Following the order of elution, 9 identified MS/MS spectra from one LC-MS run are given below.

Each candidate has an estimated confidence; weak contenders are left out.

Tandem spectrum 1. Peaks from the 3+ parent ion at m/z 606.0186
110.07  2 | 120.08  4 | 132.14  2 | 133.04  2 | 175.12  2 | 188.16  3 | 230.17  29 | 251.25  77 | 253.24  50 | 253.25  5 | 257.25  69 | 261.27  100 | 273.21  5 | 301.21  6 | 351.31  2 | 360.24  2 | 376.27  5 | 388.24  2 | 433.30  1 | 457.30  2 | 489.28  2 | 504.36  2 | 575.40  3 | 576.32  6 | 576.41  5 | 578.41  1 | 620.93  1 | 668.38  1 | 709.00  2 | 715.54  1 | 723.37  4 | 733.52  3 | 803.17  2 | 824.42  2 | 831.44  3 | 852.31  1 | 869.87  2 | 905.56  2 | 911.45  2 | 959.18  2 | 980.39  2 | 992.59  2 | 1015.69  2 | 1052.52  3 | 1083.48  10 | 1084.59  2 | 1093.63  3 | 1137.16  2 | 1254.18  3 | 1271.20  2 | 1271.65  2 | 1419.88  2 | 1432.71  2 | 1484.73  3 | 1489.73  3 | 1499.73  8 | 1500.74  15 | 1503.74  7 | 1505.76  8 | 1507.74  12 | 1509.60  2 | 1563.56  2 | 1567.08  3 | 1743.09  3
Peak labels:
- y1+ +K(tmt), 376.27
- y2+ +K(tmt), 733.52
- y4+ +GD, 905.56
- y5+ +S, 992.59
- b1+ +(tmt)-A, 301.21
- b2+ +S, 388.24
- b3+ +T, 489.28
- b4+ +S, 576.32
- b5+ +F, 723.37
- b6+ +T, 824.42
- b7+ +S, 911.45
- a1+, 273.21
- a2+, 360.24
- immonium F, 120.08
- cleaved tag, 230.17
Match: (tmt)-ASTSFTSGDK(tmt)K(tmt)
Posterior probability: 0.90
Modifications: a TMT 6/10/11-plex tag on the N-terminus, a TMT 6/10/11-plex tag on K10 and a TMT 6/10/11-plex tag on K11 | Share of listed intensity explained: 15% | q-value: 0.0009 | Measured neutral mass: 1815.034 Da

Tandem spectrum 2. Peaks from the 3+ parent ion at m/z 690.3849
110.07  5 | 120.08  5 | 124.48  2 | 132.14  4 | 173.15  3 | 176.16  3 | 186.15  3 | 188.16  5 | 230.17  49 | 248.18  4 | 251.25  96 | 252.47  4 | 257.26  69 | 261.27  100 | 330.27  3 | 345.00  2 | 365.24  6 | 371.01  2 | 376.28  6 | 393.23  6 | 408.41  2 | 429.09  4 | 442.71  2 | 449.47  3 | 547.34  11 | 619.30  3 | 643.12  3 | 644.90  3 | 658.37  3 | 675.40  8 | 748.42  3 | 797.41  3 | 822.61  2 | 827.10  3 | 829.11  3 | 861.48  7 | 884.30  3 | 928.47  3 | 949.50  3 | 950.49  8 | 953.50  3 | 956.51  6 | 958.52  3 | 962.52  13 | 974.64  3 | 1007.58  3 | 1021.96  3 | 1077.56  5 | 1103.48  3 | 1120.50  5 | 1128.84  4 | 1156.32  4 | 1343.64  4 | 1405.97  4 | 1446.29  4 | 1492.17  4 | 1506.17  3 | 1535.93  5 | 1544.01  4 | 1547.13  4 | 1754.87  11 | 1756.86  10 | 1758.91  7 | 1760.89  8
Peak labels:
- y1+ +K(tmt), 376.28
- y3+ +GN, 547.34
- y4+ +Q, 675.40
- y5+ +W, 861.48
- y6+ +T, 962.52
- y7+ +D, 1077.56
- b1+ +(tmt)-Y, 393.23
- y4-NH3+, 658.37
- a1+, 365.24
- cleaved tag, 230.17
Match: (tmt)-YQNK(tmt)DTWQGNK(tmt)
Posterior probability: 0.90
Modifications: a TMT 6/10/11-plex tag on the N-terminus, a TMT 6/10/11-plex tag on K4 and a TMT 6/10/11-plex tag on K11 | Share of listed intensity explained: 20% | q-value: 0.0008 | Measured neutral mass: 2068.133 Da

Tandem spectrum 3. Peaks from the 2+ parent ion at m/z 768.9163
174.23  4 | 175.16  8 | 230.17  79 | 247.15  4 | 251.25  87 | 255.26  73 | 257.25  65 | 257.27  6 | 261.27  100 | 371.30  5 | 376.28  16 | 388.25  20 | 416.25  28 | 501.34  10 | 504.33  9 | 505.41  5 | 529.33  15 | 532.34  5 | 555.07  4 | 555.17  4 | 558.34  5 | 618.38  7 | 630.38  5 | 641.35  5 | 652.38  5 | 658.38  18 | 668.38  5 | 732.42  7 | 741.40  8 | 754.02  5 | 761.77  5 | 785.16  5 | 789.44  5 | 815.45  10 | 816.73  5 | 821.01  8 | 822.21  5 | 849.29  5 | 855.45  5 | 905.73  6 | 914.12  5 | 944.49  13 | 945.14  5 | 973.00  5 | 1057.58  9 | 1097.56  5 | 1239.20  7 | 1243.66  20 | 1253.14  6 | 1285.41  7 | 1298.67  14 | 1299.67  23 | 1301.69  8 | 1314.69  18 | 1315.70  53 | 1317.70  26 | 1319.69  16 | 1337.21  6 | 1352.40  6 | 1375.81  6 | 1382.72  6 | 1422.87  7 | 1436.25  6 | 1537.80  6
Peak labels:
- y1+ +K(tmt), 376.28
- y2+ +Q, 504.33
- y3+ +N, 618.38
- y4+ +N, 732.42
- b1+ +(tmt)-W, 416.25
- b2+ +I, 529.33
- b3+ +E, 658.38
- y5-CH4SO+, 815.45
- y6-CH4SO+, 944.49
- b5-CH4SO+, 855.45
- b7-CH4SO+, 1097.56
- a1+, 388.25
- a2+, 501.34
- a3+, 630.38
- cleaved tag, 230.17
Match: (tmt)-WIEM(ox)NNQK(tmt)
Posterior probability: 0.90
Modifications: a TMT 6/10/11-plex tag on the N-terminus, oxidation on M4 and a TMT 6/10/11-plex tag on K8 | Share of listed intensity explained: 26% | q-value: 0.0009 | Measured neutral mass: 1535.818 Da

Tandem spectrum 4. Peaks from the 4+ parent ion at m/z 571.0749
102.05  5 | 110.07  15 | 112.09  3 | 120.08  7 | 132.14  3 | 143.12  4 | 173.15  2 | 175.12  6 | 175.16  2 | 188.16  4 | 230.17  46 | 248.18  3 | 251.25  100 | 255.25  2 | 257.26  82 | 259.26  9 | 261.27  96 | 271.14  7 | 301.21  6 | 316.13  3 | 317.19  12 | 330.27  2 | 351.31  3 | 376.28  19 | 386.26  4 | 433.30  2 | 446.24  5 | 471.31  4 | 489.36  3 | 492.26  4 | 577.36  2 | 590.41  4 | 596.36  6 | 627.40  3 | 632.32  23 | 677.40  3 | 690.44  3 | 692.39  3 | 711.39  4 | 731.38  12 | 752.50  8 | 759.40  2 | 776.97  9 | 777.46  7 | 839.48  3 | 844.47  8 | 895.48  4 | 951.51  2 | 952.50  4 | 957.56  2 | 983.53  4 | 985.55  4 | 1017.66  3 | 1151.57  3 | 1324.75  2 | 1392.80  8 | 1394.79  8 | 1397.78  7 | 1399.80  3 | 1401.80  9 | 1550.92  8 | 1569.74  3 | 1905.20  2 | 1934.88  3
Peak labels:
- y1+ +R, 175.12
- y3+ +AA, 317.19
- y4+ +E, 446.24
- y5+ +W, 632.32
- y6+ +V, 731.38
- y7+ +L, 844.47
- b2+ +(tmt)-GV, 386.26
- b5+ +LRP, 752.50
- immonium E, 102.05
- immonium H, 110.07
- immonium R-NH3, 112.09
- cleaved tag, 230.17
Match: (tmt)-GVLRPPPPHEQLVWEAAR
Posterior probability: 0.90
Modifications: a TMT 6/10/11-plex tag on the N-terminus | Share of listed intensity explained: 23% | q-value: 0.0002 | Measured neutral mass: 2280.270 Da

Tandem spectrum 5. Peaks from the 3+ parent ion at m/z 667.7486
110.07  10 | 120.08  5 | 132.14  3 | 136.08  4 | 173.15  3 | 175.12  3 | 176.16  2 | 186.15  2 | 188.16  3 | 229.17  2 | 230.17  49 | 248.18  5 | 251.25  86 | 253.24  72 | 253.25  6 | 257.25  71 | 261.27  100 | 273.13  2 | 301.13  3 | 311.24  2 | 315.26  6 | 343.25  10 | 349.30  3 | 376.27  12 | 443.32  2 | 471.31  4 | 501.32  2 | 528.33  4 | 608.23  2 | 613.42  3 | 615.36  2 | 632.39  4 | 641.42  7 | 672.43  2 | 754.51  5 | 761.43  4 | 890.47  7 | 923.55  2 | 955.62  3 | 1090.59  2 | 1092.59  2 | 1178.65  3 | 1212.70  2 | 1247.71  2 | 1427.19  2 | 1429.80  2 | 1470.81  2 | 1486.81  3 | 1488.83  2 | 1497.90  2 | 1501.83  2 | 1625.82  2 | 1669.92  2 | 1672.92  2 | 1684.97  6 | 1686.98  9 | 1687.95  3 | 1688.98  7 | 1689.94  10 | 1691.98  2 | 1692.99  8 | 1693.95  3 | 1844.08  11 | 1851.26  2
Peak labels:
- y1+ +K(tmt), 376.27
- y3+ +QQ, 632.39
- y4+ +E, 761.43
- y5+ +E, 890.47
- y6+ +K(tmt), 1247.71
- b1+ +(tmt)-L, 343.25
- b2+ +Q, 471.31
- b3+ +G, 528.33
- b4+ +I, 641.42
- b5+ +L, 754.51
- b9+, 1497.90
- y3-NH3+, 615.36
- a1+, 315.26
- a2+, 443.32
- a4+, 613.42
- cleaved tag, 230.17
Match: (tmt)-LQGILK(tmt)EEQQK(tmt)
Posterior probability: 0.90
Modifications: a TMT 6/10/11-plex tag on the N-terminus, a TMT 6/10/11-plex tag on K6 and a TMT 6/10/11-plex tag on K11 | Share of listed intensity explained: 20% | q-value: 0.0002 | Measured neutral mass: 2000.224 Da

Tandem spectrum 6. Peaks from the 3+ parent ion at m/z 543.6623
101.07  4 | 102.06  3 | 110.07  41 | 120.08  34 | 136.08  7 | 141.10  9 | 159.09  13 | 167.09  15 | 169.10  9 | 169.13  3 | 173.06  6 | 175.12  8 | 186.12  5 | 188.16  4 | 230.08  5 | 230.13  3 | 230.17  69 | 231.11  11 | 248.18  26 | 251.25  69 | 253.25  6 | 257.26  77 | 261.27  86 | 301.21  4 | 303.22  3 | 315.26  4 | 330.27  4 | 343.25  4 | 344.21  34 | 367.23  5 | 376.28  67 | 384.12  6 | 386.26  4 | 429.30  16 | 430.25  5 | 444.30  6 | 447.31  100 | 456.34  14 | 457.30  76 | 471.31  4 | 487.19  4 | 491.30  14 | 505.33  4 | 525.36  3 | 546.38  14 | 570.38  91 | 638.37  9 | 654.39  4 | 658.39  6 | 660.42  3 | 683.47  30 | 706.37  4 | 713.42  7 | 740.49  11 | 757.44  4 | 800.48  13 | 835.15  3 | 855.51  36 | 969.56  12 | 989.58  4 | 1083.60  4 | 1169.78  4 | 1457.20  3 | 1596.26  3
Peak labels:
- y1+ +K(tmt), 376.28
- y2+ +A, 447.31
- y3+ +V, 546.38
- y4+ +N, 660.42
- b1+ +(tmt)-N, 344.21
- b2+ +I, 457.30
- b3+ +L, 570.38
- b4+ +I, 683.47
- b5+ +G, 740.49
- b6+ +D, 855.51
- b7+ +N, 969.56
- b8+ +N, 1083.60
- y5-NH3+, 757.44
- a2+, 429.30
- internal GD, 173.06
- internal DN, 230.08
- cleaved tag, 230.17
Match: (tmt)-NILIGDNNVAK(tmt)
Posterior probability: 0.99
Modifications: a TMT 6/10/11-plex tag on the N-terminus and a TMT 6/10/11-plex tag on K11 | Share of listed intensity explained: 50% | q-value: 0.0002 | Measured neutral mass: 1627.965 Da

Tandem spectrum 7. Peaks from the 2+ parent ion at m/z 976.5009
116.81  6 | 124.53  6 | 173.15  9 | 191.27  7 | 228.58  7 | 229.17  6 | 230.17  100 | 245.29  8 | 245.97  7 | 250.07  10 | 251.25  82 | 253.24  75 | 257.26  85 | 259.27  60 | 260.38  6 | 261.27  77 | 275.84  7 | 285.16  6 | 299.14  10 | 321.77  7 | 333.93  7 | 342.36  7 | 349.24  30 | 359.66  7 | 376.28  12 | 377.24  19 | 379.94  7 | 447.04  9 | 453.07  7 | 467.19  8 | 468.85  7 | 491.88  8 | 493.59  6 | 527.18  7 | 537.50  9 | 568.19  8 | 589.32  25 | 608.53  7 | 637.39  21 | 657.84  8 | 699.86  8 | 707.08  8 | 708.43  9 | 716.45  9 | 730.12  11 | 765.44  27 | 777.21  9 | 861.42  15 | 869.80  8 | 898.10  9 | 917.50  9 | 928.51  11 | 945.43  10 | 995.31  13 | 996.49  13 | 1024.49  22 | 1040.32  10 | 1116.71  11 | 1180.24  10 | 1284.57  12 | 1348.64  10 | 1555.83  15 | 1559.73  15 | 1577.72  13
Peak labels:
- y1+ +K(tmt), 376.28
- y3+ +FN, 637.39
- y4+ +A, 708.43
- y5+ +G, 765.44
- y6+ +Y, 928.51
- b1+ +(tmt)-F, 377.24
- b3+ +PD, 589.32
- b7+, 1024.49
- a1+, 349.24
- a7+, 996.49
- cleaved tag, 230.17
Match: (tmt)-FPDGSQYYGAFNK(tmt)
Posterior probability: 0.99
Modifications: a TMT 6/10/11-plex tag on the N-terminus and a TMT 6/10/11-plex tag on K13 | Share of listed intensity explained: 27% | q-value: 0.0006 | Measured neutral mass: 1950.987 Da

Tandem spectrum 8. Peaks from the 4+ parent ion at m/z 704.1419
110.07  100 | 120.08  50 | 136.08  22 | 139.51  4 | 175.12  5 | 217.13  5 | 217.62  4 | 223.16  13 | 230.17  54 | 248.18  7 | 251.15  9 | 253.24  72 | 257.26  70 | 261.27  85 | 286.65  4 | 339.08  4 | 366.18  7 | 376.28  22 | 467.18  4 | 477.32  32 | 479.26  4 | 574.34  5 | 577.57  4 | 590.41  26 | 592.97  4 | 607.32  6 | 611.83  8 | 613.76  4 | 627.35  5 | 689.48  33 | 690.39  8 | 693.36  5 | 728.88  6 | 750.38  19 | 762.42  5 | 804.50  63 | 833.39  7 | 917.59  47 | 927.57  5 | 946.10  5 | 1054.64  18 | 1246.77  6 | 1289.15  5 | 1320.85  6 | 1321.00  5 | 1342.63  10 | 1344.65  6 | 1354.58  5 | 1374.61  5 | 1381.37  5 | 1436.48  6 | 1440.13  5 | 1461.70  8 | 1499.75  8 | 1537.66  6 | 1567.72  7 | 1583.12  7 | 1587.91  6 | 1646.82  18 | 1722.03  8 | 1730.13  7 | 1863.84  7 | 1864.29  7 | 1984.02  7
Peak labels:
- y1+ +K(tmt), 376.28
- y2+ +T, 477.32
- y3+ +L, 590.41
- y4+ +V, 689.48
- y5+ +D, 804.50
- y6+ +I, 917.59
- y7+ +H, 1054.64
- y15+, 1984.02
- b7++, 611.83
- b8++ +Y, 693.36
- b9+ +N, 1499.75
- b9++, 750.38
- b10+ +F, 1646.82
- internal LH-CO, 223.16
- internal LH, 251.15
- internal HID, 366.18
- internal LHID, 479.26
- immonium H, 110.07
- immonium F, 120.08
- immonium Y, 136.08
- cleaved tag, 230.17
Match: (tmt)-ENK(tmt)DGYGYNFLHIDVLTK(tmt)
Posterior probability: 0.99
Modifications: a TMT 6/10/11-plex tag on the N-terminus, a TMT 6/10/11-plex tag on K3 and a TMT 6/10/11-plex tag on K18 | Share of listed intensity explained: 55% | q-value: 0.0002 | Measured neutral mass: 2812.538 Da

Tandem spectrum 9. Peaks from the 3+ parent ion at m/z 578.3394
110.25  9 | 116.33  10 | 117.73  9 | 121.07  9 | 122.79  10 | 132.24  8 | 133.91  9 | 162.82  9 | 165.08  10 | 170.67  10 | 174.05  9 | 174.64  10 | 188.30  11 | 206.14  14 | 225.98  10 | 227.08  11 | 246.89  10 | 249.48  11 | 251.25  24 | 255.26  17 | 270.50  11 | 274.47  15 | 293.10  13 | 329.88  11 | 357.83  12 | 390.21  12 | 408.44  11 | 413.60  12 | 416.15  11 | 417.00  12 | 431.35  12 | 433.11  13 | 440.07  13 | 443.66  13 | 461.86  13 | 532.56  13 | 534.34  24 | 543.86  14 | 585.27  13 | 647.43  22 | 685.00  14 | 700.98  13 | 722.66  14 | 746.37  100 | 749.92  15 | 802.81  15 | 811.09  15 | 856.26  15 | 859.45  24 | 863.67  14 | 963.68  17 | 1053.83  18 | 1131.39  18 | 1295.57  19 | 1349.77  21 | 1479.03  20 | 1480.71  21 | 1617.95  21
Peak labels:
- y3+ +ASK(tmt), 534.34
- y4+ +L, 647.43
- b4+, 746.37
- b5+ +L, 859.45
Match: (tmt)-IC(cam)QDLQVLASK(tmt)
Posterior probability: 0.90
Modifications: a TMT 6/10/11-plex tag on the N-terminus, carbamidomethylation on C2 and a TMT 6/10/11-plex tag on K11 | Share of listed intensity explained: 19% | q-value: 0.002 | Measured neutral mass: 1731.996 Da

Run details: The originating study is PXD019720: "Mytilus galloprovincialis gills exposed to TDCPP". Sample: Mytilus galloprovincialis. Recorded for this sample: run type: fraction series; material: gills; mixed conditions: control, solvent control (acetone) and TDCPP 10 µg/L at 7 and 28 days; extract: high pH reversed-phase peptide fraction; fraction: fraction 6. The digesting enzyme was trypsin. Instrument used: LTQ Orbitrap Elite.